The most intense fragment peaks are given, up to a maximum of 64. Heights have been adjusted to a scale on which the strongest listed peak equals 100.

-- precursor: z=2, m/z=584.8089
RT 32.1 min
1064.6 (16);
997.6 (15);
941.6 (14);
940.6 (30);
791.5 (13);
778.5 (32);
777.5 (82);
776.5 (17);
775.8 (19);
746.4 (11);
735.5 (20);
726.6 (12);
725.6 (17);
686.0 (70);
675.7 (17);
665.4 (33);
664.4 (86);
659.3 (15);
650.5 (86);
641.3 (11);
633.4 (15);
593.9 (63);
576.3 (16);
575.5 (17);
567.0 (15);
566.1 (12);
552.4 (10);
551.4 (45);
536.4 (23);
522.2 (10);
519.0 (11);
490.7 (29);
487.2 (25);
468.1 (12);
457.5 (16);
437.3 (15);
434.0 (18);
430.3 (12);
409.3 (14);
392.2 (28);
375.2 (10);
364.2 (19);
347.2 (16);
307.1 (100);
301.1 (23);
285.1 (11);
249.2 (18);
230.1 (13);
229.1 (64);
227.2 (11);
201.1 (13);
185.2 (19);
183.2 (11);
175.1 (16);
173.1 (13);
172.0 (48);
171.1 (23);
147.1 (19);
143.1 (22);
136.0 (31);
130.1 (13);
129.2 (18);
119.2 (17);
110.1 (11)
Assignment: NGGYIINYVR
Confidence in the match: 99%
Mods: none
Molecular formula: C53H81N15O15
Calculated mass: 1167.6037 Da
Protein match: Propeptide PepSY amd peptidase M4 (Ccel_1339, B8I195)
Residues: 144-153
Measured neutral mass: 1167.603 Da
Specificity: one end was not made by the enzyme
Marked peaks: {"175.1": "y1 +R", "437.3": "y3 +YV", "551.4": "y4 +N", "664.4": "y5 +I", "777.5": "y6 +I", "940.6": "y7 +Y", "997.6": "y8 +G", "172.0": "b2 +NG", "229.1": "b3 +G", "392.2": "b4 +Y", "375.2": "b4-NH3", "487.2": "b5-H2O", "201.1": "a3", "364.2": "a4", "136.0": "immonium Y", "552.4": "y4 M+1", "665.4": "y5 M+1", "778.5": "y6 M+1", "941.6": "y7 M+1"}

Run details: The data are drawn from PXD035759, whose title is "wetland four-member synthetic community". The sample: organism: Ruminiclostridium cellulolyticum + Desulfovibrio vulgaris + Methanospirillum hungatei + Methanosaeta concilii; strain: H10 + Hildenborough + JF-1 + GP6; material: cells (quad-culture cell pellet); medium: modified VM medium with 10 g/L cellulose. Proteins were subjected to digestion with trypsin. Fragmentation was carried out by HCD, with LTQ Orbitrap Elite as the instrument. Fragment tolerance: 0.5 m/z.